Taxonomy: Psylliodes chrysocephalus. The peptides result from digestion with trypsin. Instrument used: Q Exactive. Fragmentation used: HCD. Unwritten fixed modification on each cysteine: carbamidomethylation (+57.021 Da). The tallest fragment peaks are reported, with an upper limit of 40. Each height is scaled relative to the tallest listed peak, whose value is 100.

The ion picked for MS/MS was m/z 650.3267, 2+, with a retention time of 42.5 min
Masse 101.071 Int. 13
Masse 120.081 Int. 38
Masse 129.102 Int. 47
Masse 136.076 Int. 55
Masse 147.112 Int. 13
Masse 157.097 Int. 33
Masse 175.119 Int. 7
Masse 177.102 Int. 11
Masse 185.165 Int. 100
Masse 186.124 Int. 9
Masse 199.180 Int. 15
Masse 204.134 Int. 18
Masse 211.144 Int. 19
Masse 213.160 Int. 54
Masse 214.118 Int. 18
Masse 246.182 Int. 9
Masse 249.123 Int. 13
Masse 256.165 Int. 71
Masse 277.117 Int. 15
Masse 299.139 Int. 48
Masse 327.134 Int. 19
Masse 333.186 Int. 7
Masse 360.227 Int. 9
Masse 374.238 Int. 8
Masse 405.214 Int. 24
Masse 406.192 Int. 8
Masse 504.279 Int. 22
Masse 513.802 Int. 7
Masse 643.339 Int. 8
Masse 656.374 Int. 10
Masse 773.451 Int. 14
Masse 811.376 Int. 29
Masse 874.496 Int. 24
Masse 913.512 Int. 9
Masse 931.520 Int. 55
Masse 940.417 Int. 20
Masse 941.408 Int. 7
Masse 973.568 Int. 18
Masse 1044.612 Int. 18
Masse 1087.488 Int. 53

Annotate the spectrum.
147.112 [y(1)]; 246.182 [y(2)]; 504.279 [y(5)]; 811.376 [y(7)]; 406.192 [y(7)++]; 1087.488 [y(9)]; 213.160 [b(2)]; 360.227 [b(3)]; 940.417 [b(8)]; 129.102 [y(1)-H2O]; 185.165 [a(2)]; 120.081 [immonium F]

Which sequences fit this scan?
* IVFECFGSNVK - 0.99
Likely interfering peptide: GVVIGTGLNTAIGK, 2+, precursor 650.39. Ions: 157.097 [b(2)]; 204.134 [y(2)]; 256.165 [b(3)]; 773.451 [y(8)]; 874.496 [y(9)]; 931.520 [y(10)]